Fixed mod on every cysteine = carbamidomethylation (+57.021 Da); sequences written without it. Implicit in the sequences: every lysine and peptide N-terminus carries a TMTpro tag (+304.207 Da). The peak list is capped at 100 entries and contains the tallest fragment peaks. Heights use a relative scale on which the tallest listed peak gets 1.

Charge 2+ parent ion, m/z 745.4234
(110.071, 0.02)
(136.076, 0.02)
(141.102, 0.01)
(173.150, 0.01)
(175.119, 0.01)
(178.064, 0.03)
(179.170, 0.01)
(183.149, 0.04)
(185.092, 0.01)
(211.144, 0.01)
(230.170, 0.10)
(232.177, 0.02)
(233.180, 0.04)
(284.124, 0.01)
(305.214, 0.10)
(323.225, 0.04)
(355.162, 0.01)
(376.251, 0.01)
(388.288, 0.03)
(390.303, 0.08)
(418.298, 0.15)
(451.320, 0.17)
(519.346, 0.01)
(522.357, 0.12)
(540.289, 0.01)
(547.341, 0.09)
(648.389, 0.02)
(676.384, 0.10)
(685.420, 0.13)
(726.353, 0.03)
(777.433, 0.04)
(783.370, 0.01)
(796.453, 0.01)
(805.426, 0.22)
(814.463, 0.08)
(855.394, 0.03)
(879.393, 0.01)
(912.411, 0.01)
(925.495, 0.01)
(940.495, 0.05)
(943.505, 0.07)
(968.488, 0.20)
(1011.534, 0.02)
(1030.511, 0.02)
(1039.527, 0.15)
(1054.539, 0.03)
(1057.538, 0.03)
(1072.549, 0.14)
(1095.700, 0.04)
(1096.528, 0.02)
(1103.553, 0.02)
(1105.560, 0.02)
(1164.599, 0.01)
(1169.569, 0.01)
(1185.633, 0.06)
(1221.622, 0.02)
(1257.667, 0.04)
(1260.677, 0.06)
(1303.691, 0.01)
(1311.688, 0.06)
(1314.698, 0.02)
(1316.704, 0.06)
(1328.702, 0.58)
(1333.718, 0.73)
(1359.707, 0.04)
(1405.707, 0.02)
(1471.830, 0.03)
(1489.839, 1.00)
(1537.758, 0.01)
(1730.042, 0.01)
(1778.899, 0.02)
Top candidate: IEEEYAK
Probability correct: 0.85
Competing matches: LEEEYAK (prob. 0.15)
The I/L forms fit the peaks equally well.
Formula: C55[13C]14H110N10[15N]4O21 | Precursor error: +0.1 ppm | Matched intensity: 55% | Cleavages seen: 6 of 6 | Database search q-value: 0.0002 | Measured neutral mass: 1488.832 Da
Fragment ions (top candidate): {"1489.839": "p", "805.426": "b4", "968.488": "b5", "451.320": "y1", "418.298": "b1", "1039.527": "b6", "1072.549": "y6", "685.420": "y3", "522.357": "y2", "305.214": "tag ion", "676.384": "b3", "547.341": "b2", "390.303": "a1", "814.463": "y4", "943.505": "y5", "940.495": "a5", "777.433": "a4", "1054.539": "y6-18", "648.389": "a3", "136.076": "Y immonium", "1011.534": "a6", "796.453": "y4-18", "925.495": "y5-18", "519.346": "a2"}

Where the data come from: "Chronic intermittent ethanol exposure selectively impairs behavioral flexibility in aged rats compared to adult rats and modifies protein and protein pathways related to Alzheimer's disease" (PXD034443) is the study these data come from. Derived from Rattus norvegicus. Protein digestion was performed with trypsin. The peptides were measured on Q Exactive HF.